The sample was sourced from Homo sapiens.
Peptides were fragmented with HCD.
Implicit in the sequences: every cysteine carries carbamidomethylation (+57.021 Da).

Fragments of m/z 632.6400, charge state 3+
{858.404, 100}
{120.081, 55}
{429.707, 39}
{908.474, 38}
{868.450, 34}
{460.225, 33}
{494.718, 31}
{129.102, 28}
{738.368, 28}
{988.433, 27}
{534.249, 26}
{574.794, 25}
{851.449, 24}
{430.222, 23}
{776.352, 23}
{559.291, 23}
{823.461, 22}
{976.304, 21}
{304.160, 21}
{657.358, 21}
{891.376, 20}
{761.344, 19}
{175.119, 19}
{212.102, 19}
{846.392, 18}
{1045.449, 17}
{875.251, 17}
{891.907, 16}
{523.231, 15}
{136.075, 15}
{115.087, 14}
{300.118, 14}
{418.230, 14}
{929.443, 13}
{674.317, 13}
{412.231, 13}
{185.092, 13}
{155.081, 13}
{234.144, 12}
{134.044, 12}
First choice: LCRPGPGLGPDNQTEER
Probability: 0.99
Other candidates: none in contention
Modified residues: only the fixed ones
Chemical formula: C77H126N26O28S
Monoisotopic mass: 1894.8956 Da
Precursor mass error: +1.4 ppm
Matched intensity: 39%
Protein: Potassium voltage-gated channel subfamily E member 3 (KCNE3, Q9Y6H6)
Order not shown by the fragments: C2-R3, P4-G7, N12-Q13, T14-E15
Annotation:
175.119  y1
304.160  y2
534.249  y4
776.352  y6
891.376  y7
988.433  y8
494.718  y8^2
1045.449  y9
523.231  y9^2
891.907  y16^2
430.222  b3
738.368  b7
851.449  b8
908.474  b9
823.461  a8
212.102  int(GPG)